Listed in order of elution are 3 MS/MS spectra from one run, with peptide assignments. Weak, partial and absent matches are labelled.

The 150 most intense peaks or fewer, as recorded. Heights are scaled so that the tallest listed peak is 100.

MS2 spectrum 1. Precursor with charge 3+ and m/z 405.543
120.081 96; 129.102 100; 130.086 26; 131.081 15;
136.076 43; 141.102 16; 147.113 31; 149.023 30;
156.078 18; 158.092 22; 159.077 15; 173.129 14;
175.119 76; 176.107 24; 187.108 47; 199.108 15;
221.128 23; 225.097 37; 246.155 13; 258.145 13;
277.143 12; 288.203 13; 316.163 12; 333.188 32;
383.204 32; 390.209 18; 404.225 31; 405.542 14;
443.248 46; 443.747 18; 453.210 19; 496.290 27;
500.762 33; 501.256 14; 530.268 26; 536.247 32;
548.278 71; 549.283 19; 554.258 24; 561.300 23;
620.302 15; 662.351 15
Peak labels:
y1+: 175.119
y2+: 246.155
y3+: 333.188
y6+: 548.278
b2+: 225.097
b4+: 453.210
b5+: 554.258
y1-NH3+: 158.092
y3-NH3+: 316.163
y6-H2O+: 530.268
b5-H2O+: 536.247
precursor+++: 405.542
int(LGS): 258.145
int(IDTL): 443.248
y6+ M+1: 549.283
Putative IDs:
#1 HSIDTLGSASAR [99%]
Cleavages seen: 7 of 11; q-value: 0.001; Source protein: Acyl-CoA dehydrogenase family member 11 (Acad11, Q80XL6); Taxon: Mus musculus; Measured neutral mass: 1213.607 Da

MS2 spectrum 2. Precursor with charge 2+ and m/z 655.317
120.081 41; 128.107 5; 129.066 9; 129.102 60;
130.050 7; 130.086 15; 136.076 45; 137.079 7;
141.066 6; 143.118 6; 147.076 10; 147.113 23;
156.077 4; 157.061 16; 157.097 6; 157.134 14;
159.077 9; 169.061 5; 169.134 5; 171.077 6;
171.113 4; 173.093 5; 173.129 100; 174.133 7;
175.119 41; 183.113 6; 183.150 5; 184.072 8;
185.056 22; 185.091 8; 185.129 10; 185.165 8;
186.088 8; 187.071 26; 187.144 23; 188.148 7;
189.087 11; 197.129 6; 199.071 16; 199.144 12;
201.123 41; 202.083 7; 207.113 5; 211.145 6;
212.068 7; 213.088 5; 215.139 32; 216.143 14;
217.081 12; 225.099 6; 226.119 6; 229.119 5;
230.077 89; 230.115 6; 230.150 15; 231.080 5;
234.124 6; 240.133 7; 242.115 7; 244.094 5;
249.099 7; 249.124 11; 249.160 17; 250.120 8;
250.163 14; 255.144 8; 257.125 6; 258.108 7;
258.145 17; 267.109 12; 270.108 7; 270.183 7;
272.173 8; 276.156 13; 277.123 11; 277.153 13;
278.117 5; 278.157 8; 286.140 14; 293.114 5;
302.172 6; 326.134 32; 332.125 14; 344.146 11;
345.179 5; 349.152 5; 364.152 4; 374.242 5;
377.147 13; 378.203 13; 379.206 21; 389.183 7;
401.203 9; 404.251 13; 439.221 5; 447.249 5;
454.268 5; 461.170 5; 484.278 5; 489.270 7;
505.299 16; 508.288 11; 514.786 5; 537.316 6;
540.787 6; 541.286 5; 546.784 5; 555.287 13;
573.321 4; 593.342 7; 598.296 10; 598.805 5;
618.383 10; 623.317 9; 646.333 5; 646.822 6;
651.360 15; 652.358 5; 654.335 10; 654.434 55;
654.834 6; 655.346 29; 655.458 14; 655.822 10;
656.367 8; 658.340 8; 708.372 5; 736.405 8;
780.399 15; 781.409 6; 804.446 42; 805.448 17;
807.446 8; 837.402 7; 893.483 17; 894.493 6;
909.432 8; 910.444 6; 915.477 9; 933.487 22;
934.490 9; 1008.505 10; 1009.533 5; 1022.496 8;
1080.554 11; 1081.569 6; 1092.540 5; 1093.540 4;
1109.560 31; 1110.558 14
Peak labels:
y1+: 147.113
y2+: 276.156
y3+: 404.251
y4+: 505.299
y5+: 618.383
y7+: 804.446
y8+: 933.487
y9+: 1080.554
y9++: 540.787
y10++: 598.296
b2+: 230.077
b3+: 377.147
y1-H2O+: 129.102
y1-NH3+: 130.086
y2-H2O+: 258.145
y8-H2O+: 915.477
b2-H2O+: 212.068
a2+: 202.083
a3+: 349.152
int(GEIT): 401.203
imm. F: 120.081
b2+ M+1: 231.080
y9++ M+1: 541.286
y7+ M+1: 805.448
y8+ M+1: 934.490
Putative IDs:
#1 NN[Deamidated]FEGEITKEK [90%]
#2 N[Deamidated]NFEGEITKEK [5%]
Cleavages seen: 9 of 10; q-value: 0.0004; Source protein: Protein disulfide-isomerase (P4hb, P09103); Taxon: Mus musculus; Measured neutral mass: 1308.619 Da

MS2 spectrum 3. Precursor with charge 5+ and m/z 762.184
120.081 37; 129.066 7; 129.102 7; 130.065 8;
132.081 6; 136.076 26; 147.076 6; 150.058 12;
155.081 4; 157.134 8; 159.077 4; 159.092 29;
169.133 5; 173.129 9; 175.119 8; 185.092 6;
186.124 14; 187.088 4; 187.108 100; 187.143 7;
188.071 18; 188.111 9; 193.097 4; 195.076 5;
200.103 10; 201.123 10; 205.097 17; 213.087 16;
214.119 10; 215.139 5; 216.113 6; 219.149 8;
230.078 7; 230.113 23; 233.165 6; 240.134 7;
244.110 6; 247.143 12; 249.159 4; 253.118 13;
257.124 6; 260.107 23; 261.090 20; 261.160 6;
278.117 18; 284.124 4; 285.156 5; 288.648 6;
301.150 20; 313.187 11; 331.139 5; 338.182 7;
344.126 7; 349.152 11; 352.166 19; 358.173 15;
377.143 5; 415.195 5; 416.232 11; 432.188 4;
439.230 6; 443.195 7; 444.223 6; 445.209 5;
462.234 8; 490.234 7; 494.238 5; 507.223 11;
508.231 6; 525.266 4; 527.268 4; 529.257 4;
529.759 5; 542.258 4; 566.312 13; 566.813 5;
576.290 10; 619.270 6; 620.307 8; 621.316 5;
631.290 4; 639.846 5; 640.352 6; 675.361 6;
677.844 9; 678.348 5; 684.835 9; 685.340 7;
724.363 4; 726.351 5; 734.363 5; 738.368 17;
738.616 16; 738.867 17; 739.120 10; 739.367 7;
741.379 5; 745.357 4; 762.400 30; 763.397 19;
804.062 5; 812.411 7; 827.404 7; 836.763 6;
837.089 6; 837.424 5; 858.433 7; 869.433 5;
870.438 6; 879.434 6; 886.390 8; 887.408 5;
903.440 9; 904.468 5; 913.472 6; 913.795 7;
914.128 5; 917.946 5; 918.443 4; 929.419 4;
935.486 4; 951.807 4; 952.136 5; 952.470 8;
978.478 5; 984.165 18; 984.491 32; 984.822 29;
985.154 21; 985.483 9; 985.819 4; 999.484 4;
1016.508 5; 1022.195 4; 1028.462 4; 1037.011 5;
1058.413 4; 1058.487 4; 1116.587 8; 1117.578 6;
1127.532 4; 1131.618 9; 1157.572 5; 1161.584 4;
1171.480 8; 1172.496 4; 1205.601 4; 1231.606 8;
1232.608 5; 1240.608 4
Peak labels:
y1+: 175.119
y2+: 338.182
y3+: 439.230
y4+: 576.290
y4++: 288.648
y5+: 675.361
y9+: 1116.587
y10+: 1231.606
y11++: 684.835
y12++: 741.379
y19++: 1161.584
y21+++: 836.763
y23+++: 913.472
y24+++: 951.807
y25+++: 984.165
b2+: 201.123
b4+: 444.223
b3-H2O+: 240.134
b5-H2O+: 527.268
b7-H2O+: 726.351
a2+: 173.129
a4+: 416.232
int(TQA): 301.150
int(QAL): 313.187
int(SGW): 331.139
int(PDM): 344.126
int(SGWT): 432.188
int(PDMV): 443.195
int(DMVV): 445.209
int(FGKE): 462.234
imm. F: 120.081
imm. Y: 136.076
imm. W: 159.092
y11++ M+1: 685.340
y24+++ M+1: 952.136
y24+++ M+2: 952.470
y25+++ M+1: 984.491
y25+++ M+2: 984.822
y25+++ M+3: 985.154
y10+ M+1: 1232.608
Putative IDs:
#1 ISGWTQALPDMVVSHLFGKEEIHN[Deamidated]NVEVVHTYR [80%]
#2 ISGWTQALPDMVVSHLFGKEEIHNN[Deamidated]VEVVHTYR [5%]
Source protein: Protein NDRG1 (Ndrg1, Q62433); Taxon: Mus musculus; Measured neutral mass: 3805.884 Da

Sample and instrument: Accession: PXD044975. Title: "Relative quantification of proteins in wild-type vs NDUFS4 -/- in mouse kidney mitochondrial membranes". Taxonomy: Mus musculus. Sample conditions: material: kidney mitochondrial membranes; genotype: wild type; health: healthy; time: age 4-5 weeks. Digest: trypsin. The mass spectrometer used was Q Exactive HF, with HCD as the fragmentation method.